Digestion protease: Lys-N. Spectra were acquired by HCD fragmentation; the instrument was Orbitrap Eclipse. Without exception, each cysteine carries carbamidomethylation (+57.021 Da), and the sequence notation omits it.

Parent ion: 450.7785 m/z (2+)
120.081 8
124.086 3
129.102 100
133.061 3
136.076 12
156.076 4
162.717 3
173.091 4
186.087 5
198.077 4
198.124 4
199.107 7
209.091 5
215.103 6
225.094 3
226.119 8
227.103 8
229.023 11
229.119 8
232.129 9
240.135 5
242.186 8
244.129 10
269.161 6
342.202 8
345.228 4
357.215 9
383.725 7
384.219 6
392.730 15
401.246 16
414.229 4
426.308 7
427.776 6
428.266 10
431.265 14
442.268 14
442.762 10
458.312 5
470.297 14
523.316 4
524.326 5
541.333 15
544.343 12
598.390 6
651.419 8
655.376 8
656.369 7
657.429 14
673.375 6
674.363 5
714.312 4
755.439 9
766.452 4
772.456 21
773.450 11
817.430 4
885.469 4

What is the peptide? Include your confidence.
KDLLKANV (0.99)

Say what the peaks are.
215.103 is y2-NH3; 226.119 is b2-H2O; 227.103 is b2-NH3; 232.129 is y2; 244.129 is b2; 342.202 is internal DLL; 357.215 is b3; 383.725 is b7-NH3++; 426.308 is internal LLKA; 431.265 is y4; 442.268 is precursor-NH3++; 470.297 is b4; 544.343 is y5; 598.390 is b5; 651.419 is b6-H2O; 657.429 is y6; 766.452 is b7-NH3; 772.456 is y7

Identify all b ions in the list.
b2, b3, b4 and b5.

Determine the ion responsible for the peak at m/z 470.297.
The signal at m/z 470.297 is annotated b4: the first 4 residues (KDLL), charge 1+.

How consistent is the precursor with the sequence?
Theory gives m/z 450.7793; the error is then -1.7 ppm.

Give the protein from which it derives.
Malate dehydrogenase, cytoplasmic (MDH1, P40925), residues 99 to 106; it is shared, with other genes numbering 1.